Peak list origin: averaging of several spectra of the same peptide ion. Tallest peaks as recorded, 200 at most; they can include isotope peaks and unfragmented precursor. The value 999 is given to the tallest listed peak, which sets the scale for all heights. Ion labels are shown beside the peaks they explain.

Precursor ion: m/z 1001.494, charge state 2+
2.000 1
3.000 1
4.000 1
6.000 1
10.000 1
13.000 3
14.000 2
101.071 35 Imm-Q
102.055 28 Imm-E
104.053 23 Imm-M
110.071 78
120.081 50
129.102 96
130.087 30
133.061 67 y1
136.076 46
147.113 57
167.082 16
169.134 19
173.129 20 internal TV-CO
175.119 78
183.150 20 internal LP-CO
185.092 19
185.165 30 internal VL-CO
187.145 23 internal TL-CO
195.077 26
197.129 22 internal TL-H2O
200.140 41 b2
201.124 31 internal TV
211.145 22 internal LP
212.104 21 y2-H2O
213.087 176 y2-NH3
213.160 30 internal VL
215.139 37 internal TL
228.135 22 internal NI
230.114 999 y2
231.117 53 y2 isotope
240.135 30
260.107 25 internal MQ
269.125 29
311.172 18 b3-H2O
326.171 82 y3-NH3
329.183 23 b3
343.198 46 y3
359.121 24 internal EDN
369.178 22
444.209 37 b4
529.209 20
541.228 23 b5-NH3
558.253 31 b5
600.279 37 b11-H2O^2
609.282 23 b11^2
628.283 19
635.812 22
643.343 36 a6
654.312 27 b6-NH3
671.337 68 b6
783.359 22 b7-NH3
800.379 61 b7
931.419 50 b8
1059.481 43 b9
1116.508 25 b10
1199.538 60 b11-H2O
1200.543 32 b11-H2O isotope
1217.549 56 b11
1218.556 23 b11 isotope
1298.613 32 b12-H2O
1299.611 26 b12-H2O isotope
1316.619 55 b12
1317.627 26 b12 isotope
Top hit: AKEDNIEMQGTVLETLPN [99%]
Modifications: none
Formula: C84H140N22O32S
Intensity explained: 80%
Cleavages seen: 14 of 17
From protein: Translation initiation factor IF-1 (infA, P69222)
Protein's organism: Escherichia coli

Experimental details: The sample was prepared from Escherichia coli. The method of fragmentation was HCD.